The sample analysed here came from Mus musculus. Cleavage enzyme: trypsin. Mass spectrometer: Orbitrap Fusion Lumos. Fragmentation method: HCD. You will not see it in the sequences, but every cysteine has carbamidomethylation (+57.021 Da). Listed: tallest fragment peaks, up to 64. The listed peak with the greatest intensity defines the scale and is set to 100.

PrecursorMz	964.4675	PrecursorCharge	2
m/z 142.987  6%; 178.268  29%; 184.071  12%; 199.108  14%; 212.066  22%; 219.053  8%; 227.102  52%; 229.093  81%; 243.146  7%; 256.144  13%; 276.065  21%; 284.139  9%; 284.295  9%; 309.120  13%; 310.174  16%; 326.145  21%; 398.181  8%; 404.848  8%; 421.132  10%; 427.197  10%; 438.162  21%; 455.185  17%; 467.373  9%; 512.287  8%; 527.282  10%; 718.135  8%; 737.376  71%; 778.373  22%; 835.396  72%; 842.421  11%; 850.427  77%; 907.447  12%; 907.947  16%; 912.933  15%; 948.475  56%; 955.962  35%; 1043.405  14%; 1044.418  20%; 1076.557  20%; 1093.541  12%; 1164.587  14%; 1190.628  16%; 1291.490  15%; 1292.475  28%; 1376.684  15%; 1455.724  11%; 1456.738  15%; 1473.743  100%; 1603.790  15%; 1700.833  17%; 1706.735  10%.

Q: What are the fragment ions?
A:
1473.743  y12
229.093  b2
850.427  y14 2+
835.396  y7
737.376  y12 2+
948.475  y8
227.102  internal-PE
955.962  precursor-NH3 2+
778.373  y6
212.066  b2-NH3
326.145  b3
438.162  b4-NH3
1076.557  y9
455.185  b4
310.174  y2
1190.628  y10
907.947  y15 2+ M+1
1456.738  y12-NH3
1376.684  y11
199.108  internal-PE-CO
256.144  internal-PW-CO
309.120  b3-NH3
907.447  y15 2+
1093.541  b9
1455.724  y12-H2O
284.139  internal-PW
398.181  internal-PWN
243.146  internal-NK

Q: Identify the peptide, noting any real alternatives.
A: NNPEPWNKLGPNEQYK, 99%